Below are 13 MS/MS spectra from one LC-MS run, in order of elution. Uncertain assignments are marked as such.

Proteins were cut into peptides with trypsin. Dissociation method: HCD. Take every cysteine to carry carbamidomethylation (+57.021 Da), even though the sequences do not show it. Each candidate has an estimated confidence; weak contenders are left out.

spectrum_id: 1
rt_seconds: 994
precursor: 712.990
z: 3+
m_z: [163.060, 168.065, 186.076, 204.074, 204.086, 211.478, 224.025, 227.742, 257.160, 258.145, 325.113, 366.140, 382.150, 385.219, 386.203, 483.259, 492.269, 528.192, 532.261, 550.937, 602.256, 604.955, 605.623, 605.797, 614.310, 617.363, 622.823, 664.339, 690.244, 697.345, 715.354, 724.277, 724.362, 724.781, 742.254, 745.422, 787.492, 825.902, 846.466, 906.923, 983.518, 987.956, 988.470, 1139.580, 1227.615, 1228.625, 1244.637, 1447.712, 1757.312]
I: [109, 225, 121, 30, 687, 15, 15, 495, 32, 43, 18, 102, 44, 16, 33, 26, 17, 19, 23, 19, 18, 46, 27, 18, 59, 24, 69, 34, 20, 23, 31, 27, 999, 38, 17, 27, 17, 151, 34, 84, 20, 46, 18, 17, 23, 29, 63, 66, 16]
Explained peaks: Y1++ 724.36 | ox HexNAc 204.09 | ox HexNAc-2H2O 168.07 | Y2++ 825.90 | ox HexNAc-H2O 186.08 | ox HexHexNAc 366.14 | Y3++ 906.92 | Y0++ 622.82 | Y1 1447.71 | Y0 1244.64 | Y4++ 987.96 | Y3+++ 604.96 | b3-NH3 382.15 | y2-NH3 258.15 | y7 846.47 | y3-NH3 386.20 | y2-H2O 257.16 | y6 745.42 | y8-H2O++ 483.26 | y5 617.36 | Y2+++ 550.94 | ox Hex2HexNAc 528.19 | y8++ 492.27 | y3-H2O 385.22
Candidate peptides: {"FN[Glycan:HexNAc2Hex3]HTQTIQQK": "strong, 90%"}
Modified residues: an N-glycan of composition HexNAc2Hex3 on N2
Theoretical neutral mass: 2135.9482 Da
Intensity explained: 72%
Precursor neutral mass: 2135.948 Da

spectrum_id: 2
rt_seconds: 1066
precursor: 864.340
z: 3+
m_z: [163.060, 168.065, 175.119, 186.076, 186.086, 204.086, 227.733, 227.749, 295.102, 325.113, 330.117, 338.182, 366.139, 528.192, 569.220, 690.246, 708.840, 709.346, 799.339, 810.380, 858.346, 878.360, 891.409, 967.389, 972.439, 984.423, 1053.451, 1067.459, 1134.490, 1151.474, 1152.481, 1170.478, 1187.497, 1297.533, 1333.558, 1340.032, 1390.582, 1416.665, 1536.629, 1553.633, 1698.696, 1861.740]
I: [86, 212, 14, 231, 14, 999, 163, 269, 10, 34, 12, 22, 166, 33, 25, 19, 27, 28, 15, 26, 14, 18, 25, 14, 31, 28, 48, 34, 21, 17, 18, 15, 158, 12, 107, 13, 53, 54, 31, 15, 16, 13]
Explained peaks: ox HexNAc 204.09 | ox HexNAc-H2O 186.08 | ox HexNAc-2H2O 168.07 | ox HexHexNAc 366.14 | Y1 1187.50 | Y1+Fuc 1333.56 | Y2 1390.58 | ox Hex2HexNAc 528.19 | Y2+Fuc 1536.63 | Y0 984.42 | y2 338.18 | y6 799.34 | b2 186.09 | y1 175.12
Candidate peptides: {"N[Glycan:HexNAc4Hex4Fuc1]ASNMEYR": "strong, 90%"}
Modified residues: an N-glycan of composition HexNAc4Hex4Fuc1 on N1
Theoretical neutral mass: 2589.9998 Da
Intensity explained: 66%
Precursor neutral mass: 2589.998 Da

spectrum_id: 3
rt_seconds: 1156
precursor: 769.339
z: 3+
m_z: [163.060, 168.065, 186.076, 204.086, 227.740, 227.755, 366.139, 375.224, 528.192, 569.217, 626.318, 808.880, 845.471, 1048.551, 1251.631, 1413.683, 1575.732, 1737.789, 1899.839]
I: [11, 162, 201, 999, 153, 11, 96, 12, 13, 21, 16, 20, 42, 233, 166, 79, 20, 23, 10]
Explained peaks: nothing assigned
Candidate peptides: no reliable match
Precursor neutral mass: 2304.995 Da

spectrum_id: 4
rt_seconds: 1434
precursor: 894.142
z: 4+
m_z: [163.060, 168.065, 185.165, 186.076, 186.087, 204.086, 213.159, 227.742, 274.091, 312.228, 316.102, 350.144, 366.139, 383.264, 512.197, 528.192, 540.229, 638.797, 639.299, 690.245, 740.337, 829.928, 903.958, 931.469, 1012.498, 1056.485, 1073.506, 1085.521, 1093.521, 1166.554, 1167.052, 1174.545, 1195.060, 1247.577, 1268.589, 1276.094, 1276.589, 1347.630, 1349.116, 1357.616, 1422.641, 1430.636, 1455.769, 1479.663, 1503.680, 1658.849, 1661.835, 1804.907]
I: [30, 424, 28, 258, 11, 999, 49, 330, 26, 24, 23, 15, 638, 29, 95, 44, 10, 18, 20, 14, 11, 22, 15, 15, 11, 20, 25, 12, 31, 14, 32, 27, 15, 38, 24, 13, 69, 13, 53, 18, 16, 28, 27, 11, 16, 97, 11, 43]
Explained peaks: ox HexNAc 204.09 | ox HexHexNAc 366.14 | ox HexNAc-2H2O 168.07 | ox HexNAc-H2O 186.08 | Y1 1658.85 | ox HexHexNAcFuc 512.20 | b2 213.16 | ox Hex2HexNAc 528.19 | Y1+Fuc 1804.91 | Y4++ 1093.52 | b4 383.26 | a2 185.17 | Y0 1455.77 | Y5++ 1174.55 | y10 1073.51 | b3 312.23 | Y1++ 829.93 | y10-NH3 1056.49 | Y2++ 931.47 | Y3++ 1012.50 | internal AN 186.09 | internal PPSEE 540.23
Candidate peptides: {"VLVAPPSEEANTTK plus an N-glycan near 2118 Da; its composition is open": "strong, 90%"}
Precursor neutral mass: 3572.539 Da

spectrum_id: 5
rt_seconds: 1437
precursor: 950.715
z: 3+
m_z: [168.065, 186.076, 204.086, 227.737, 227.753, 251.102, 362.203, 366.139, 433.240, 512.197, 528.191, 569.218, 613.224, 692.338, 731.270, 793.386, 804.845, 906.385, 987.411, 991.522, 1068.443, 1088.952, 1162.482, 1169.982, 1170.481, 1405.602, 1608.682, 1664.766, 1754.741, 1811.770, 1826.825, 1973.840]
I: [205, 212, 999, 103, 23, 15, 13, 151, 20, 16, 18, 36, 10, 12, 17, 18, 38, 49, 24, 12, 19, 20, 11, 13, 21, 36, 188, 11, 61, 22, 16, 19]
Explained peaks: ox HexNAc 204.09 | ox HexNAc-H2O 186.08 | ox HexNAc-2H2O 168.07 | Y1 1608.68 | ox HexHexNAc 366.14 | Y1+Fuc 1754.74 | Y2++ 906.39 | Y1++ 804.85 | Y0 1405.60 | Y3++ 987.41 | Y2 1811.77 | y4 433.24 | Y4++ 1068.44 | y7 793.39 | ox Hex2HexNAc 528.19 | ox HexHexNAcFuc 512.20 | a2 251.10 | y3 362.20 | y6 692.34 | b5 613.22
Candidate peptides: {"DYGN[Glycan:HexNAc4Hex3Fuc1]YTCVATNK": "strong, 90%"}
Modified residues: an N-glycan of composition HexNAc4Hex3Fuc1 on N4
Theoretical neutral mass: 2849.1319 Da
Intensity explained: 88%
Precursor neutral mass: 2849.123 Da

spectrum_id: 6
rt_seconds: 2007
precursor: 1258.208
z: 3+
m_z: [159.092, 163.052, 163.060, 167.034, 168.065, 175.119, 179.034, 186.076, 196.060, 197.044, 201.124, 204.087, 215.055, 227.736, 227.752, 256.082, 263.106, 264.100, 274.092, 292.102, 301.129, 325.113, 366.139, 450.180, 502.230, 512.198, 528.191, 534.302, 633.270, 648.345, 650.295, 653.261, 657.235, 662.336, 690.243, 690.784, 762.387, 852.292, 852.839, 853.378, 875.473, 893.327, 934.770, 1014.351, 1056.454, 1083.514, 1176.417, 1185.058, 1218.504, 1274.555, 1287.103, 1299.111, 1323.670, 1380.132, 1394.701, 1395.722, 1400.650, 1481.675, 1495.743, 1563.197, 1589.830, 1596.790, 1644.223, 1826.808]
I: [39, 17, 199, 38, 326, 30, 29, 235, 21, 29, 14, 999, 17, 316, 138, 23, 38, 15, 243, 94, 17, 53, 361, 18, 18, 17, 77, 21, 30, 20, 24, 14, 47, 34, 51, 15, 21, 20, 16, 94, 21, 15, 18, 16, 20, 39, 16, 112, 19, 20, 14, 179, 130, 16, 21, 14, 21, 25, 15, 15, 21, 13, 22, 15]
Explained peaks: ox HexNAc 204.09 | ox HexHexNAc 366.14 | ox HexNAc-2H2O 168.07 | ox HexNAc-H2O 186.08 | Y1++ 1299.11 | y11 1323.67 | ox Hex2HexNAc 528.19 | y19++ 1083.51 | y11++ 662.34 | y1 175.12 | Y3++ 1481.68 | y6 762.39 | y4 534.30 | y12 1394.70 | Y2++ 1400.65 | y7 875.47 | y5 648.35 | y13 1495.74 | a2 201.12 | y14 1596.79
Candidate peptides: {"LDPPCTNTTAPSTYLNNPYVR plus an N-glycan near 1378 Da; its composition is open": "strong, 90%"}
Precursor neutral mass: 3771.602 Da

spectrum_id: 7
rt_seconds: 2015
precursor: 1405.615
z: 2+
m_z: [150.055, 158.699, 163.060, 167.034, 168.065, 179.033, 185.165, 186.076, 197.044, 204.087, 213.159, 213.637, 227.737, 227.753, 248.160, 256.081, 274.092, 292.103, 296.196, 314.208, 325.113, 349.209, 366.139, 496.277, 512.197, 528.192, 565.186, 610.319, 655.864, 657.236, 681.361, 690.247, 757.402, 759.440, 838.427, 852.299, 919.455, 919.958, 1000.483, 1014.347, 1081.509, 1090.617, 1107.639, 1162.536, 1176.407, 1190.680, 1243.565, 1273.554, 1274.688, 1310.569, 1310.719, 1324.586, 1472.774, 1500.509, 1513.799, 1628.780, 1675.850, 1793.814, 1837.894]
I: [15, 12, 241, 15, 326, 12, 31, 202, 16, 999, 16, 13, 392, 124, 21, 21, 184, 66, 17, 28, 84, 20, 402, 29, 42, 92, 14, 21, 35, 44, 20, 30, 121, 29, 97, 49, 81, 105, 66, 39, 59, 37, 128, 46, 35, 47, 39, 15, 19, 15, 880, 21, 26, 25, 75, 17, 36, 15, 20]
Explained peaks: ox HexNAc 204.09 | Y1 1310.72 | ox HexHexNAc 366.14 | ox HexNAc-2H2O 168.07 | ox HexNAc-H2O 186.08 | Y0 1107.64 | Y2++ 757.40 | Y4++ isotope 919.96 | Y3++ 838.43 | ox Hex2HexNAc 528.19 | Y4++ 919.46 | Y2 1513.80 | Y5++ 1000.48 | Y3 1675.85 | Y1++ 655.86 | a2 185.17 | b7 759.44 | y4 496.28 | b3 314.21 | y2 248.16 | y5 610.32 | y3 349.21 | y6 681.36 | Y4 1837.89 | b3-H2O 296.20 | b2 213.16
Candidate peptides: {"VLTLANFTTK carrying about 1703 Da of N-glycan of unsettled composition": "strong, 90%"}
Precursor neutral mass: 2809.215 Da

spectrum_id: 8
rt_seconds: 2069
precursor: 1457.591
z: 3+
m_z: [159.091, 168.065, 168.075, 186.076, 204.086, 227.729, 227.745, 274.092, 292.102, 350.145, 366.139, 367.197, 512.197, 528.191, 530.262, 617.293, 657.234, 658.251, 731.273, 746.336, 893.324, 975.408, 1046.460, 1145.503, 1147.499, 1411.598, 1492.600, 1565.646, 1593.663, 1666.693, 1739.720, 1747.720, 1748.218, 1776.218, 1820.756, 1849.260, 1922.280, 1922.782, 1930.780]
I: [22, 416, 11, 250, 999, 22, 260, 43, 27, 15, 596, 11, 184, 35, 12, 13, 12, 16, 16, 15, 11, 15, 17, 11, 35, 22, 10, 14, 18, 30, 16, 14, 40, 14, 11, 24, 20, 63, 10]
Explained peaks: nothing assigned
Candidate peptides: no reliable match
Precursor neutral mass: 4369.751 Da

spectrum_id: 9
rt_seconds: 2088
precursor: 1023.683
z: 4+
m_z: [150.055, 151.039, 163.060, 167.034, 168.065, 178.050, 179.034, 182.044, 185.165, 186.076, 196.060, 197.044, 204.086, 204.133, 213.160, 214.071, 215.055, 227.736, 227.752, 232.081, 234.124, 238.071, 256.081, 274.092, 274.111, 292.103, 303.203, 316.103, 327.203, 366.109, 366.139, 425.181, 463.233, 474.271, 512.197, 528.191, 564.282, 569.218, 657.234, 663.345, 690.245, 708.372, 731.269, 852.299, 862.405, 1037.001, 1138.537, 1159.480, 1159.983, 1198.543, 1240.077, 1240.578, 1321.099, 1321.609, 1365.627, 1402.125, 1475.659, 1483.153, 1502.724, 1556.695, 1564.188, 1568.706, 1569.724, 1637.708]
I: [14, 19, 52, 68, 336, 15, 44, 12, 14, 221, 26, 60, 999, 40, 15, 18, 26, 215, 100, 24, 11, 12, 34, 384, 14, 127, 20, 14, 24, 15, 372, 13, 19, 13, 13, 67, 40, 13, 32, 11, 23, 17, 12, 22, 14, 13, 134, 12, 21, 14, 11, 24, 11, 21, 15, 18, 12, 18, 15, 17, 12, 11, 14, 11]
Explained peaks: ox HexNAc 204.09 | ox NeuAc-H2O 274.09 | ox HexHexNAc 366.14 | ox HexNAc-2H2O 168.07 | ox HexNAc-H2O 186.08 | Y1++ 1138.54 | ox NeuAc 292.10 | ox Hex2HexNAc 528.19 | y5 564.28 | y2 204.13 | ox HexHexNAcNeuAc 657.23 | Y2++ isotope 1240.58 | b3 327.20 | Y3++ isotope 1321.61 | y3 303.20 | y4 463.23 | Y5++ 1483.15 | Y4++ 1402.13 | b6 708.37 | b2 213.16 | y13 1365.63 | a2 185.17 | ox HexHexNAcFuc 512.20 | Y0++ 1037.00 | internal NFY 425.18 | b4 474.27 | Y2++ 1240.08 | Y3++ 1321.10 | y6 663.35
Candidate peptides: {"VINFYAGANQSMNVTCVGK with an N-glycan of composition HexNAc3Hex6Fuc1NeuAc1 (+2018.708 Da); the site is not settled": "strong, 90%"}
Precursor neutral mass: 4090.703 Da

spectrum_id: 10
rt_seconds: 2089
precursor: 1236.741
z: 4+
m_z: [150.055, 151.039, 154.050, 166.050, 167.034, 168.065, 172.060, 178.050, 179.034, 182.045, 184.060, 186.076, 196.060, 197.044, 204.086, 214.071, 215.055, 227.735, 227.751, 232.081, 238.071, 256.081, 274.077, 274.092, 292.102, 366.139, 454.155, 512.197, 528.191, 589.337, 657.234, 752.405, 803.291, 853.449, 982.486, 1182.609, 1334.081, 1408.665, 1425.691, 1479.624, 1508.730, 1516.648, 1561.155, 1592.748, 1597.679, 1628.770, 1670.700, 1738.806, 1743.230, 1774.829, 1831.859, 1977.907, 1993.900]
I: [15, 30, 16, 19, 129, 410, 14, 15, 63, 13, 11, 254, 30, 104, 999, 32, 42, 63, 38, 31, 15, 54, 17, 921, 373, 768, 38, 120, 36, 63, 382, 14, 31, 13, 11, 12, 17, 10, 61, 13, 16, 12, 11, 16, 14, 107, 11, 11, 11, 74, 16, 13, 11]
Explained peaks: ox HexNAc 204.09 | ox NeuAc-H2O 274.09 | ox HexHexNAc 366.14 | ox HexNAc-2H2O 168.07 | ox HexHexNAcNeuAc 657.23 | ox NeuAc 292.10 | ox HexNAc-H2O 186.08 | ox HexHexNAcFuc 512.20 | Y1 1628.77 | Y1+Fuc 1774.83 | y5 589.34 | Y0 1425.69 | ox Hex2HexNAc 528.19 | Y2 1831.86 | y6 752.41 | y7 853.45 | Y2+Fuc 1977.91 | y10 1182.61 | y8 982.49 | Y3 1993.90
Candidate peptides: {"NESLETYPLTMK with an N-glycan of about 3518 Da, composition not settled": "strong, 90%"}
Precursor neutral mass: 4942.935 Da

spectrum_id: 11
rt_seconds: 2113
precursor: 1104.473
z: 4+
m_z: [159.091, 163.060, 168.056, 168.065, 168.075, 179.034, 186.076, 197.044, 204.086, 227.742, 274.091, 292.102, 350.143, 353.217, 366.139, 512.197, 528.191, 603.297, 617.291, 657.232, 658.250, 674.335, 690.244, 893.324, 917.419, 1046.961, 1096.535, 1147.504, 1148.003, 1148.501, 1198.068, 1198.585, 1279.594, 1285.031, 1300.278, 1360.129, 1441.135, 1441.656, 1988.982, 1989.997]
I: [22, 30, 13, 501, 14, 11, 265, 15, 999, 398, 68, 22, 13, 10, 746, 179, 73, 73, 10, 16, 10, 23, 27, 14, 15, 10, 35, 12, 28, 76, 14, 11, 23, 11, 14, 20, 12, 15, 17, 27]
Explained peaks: nothing assigned
Candidate peptides: unknown
Precursor neutral mass: 4413.863 Da

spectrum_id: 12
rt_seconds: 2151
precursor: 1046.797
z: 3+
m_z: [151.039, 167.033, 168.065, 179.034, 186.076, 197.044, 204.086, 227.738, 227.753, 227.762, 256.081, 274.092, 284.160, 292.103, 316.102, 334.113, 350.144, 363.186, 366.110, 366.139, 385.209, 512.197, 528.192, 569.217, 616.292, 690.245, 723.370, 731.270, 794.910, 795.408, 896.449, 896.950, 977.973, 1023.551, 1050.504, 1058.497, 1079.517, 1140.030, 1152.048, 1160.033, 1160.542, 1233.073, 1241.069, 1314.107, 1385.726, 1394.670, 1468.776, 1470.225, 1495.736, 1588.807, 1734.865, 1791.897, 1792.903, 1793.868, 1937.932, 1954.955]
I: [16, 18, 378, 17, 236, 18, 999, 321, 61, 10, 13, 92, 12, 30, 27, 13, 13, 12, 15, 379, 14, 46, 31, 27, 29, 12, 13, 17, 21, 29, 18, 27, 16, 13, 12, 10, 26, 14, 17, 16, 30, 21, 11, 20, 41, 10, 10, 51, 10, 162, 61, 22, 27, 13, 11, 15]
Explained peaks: nothing assigned
Candidate peptides: unidentified
Precursor neutral mass: 3137.369 Da

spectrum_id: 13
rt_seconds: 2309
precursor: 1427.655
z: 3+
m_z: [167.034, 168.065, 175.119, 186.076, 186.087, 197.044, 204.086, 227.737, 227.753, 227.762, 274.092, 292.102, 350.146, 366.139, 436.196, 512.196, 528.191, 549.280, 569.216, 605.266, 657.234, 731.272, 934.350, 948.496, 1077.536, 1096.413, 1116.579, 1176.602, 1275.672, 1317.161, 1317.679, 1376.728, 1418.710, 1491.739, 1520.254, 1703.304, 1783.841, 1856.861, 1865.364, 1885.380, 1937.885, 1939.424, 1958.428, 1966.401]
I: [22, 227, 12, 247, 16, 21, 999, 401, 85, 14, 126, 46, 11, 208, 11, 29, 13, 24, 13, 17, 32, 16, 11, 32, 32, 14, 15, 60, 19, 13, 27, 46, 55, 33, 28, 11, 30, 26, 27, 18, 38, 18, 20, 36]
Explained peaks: ox HexNAc 204.09 | ox HexNAc-H2O 186.08 | ox HexNAc-2H2O 168.07 | ox HexHexNAc 366.14 | y11 1176.60 | Y1++ 1418.71 | y13 1376.73 | Y1+Fuc++ 1491.74 | y10 1077.54 | y9 948.50 | ox HexHexNAcFuc 512.20 | Y2++ 1520.25 | y4 549.28 | y12 1275.67 | b6 605.27 | internal QG 186.09 | Y0++ 1317.16 | ox Hex2HexNAc 528.19 | y1 175.12 | y3 436.20
Candidate peptides: {"GSQGQFPLTQNVTVVEGGTAILTCR with an N-glycan of about 1648 Da, composition not settled": "strong, 90%"}
Precursor neutral mass: 4279.943 Da